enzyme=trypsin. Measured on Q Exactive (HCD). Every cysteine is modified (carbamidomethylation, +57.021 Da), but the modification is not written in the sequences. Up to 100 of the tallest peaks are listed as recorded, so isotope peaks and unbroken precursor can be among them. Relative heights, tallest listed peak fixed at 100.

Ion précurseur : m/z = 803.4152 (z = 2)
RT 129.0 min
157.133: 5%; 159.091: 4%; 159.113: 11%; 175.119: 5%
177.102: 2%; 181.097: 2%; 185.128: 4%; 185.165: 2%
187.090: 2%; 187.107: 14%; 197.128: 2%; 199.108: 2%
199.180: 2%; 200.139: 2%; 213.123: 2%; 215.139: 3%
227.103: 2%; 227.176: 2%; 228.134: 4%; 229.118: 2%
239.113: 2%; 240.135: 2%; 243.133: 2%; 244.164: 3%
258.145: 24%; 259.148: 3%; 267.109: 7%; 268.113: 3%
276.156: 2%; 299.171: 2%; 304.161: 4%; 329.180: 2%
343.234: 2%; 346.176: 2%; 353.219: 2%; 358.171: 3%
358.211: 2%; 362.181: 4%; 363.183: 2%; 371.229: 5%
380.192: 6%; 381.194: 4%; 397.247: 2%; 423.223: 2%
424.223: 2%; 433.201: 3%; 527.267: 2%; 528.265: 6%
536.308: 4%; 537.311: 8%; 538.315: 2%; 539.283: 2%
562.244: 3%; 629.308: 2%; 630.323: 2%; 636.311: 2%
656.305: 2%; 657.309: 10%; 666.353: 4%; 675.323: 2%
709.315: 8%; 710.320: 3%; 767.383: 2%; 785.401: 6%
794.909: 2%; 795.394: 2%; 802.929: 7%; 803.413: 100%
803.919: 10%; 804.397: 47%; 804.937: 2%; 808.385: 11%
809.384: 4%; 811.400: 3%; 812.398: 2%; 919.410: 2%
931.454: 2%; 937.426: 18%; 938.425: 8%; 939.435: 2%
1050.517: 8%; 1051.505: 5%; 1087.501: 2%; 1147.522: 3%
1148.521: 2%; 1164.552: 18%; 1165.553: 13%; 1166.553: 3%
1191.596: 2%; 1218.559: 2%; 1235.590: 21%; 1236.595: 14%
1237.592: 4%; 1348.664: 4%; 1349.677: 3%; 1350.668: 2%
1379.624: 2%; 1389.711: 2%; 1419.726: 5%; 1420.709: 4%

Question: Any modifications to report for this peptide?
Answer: None.

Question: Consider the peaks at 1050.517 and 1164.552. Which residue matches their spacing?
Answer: The distance between the peaks is 114.035, which fits the residue mass of asparagine (N), 114.043.

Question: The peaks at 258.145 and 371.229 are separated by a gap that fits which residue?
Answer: The peaks are 113.084 apart, matching leucine or isoleucine (L/I) with residue mass 113.084.

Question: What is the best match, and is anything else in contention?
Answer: SVALANLEVFEEER 90%

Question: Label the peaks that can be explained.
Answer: y1+ at 175.12 | y2+ at 304.16 | y3+ at 433.20 | y4+ at 562.24 | y5+ at 709.32 | y6+ at 808.39 | y7+ at 937.43 | y8+ at 1050.52 | y9+ at 1164.55 | y10+ at 1235.59 | y11+ at 1348.66 | y12+ at 1419.73 | b2+ at 187.11 | b3+ at 258.15 | b4+ at 371.23 | y7-H2O+ at 919.41 | y9-NH3+ at 1147.52 | y10-NH3+ at 1218.56 | b3-H2O+ at 240.14 | b4-H2O+ at 353.22 | b6-NH3+ at 539.28 | a2+ at 159.11 | a4+ at 343.23 | precursor++ at 803.41 | AL-CO internal at 157.13 | AL internal at 185.13 | NL-CO internal at 200.14 | LE-CO internal at 215.14 | NL internal at 228.13 | EV internal at 229.12 | LE internal at 243.13 | LAN internal at 299.17 | b3+ M+1 at 259.15 | y5+ M+1 at 710.32 | precursor++ M+1 at 803.92 | y6+ M+1 at 809.38 | y7+ M+1 at 938.43 | y7+ M+2 at 939.44 | y9-NH3+ M+1 at 1148.52 | y9+ M+1 at 1165.55 | y9+ M+2 at 1166.55 | y10+ M+1 at 1236.60 | y10+ M+2 at 1237.59 | y11+ M+1 at 1349.68

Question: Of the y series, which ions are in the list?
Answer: y1, y2, y3, y4, y5, y6, y7, y8, y9, y10, y11 and y12.